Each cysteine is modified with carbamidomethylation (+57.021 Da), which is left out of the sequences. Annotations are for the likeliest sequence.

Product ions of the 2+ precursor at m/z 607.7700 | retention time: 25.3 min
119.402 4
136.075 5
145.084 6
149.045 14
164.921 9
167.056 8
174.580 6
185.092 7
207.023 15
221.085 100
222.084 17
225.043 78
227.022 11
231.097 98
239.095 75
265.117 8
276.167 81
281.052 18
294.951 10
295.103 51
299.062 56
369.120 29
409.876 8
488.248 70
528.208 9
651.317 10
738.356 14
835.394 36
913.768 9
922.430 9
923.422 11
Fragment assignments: y2 +TR 276.17; y4 +PD 488.25; y5 +Y 651.32; y6 +S 738.36; y7 +P 835.39; y8 +S 922.43; a2 265.12; imm. Y 136.08
Sequences that fit:
- Q(+0.98)YSPSYPDTR (very high, 98%)
PTMs: deamidation on Q1
Formula: C53H75N13O20
Calculated monoisotopic mass: 1213.5251 Da
Explained intensity: 26%
Protein match: Fibroblast growth factor receptor 2 (FGFR2, P21802)
Protein's organism: Homo sapiens
Measured neutral mass: 1213.525 Da

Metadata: The specimen is from Homo sapiens. Which fragmentation method? HCD.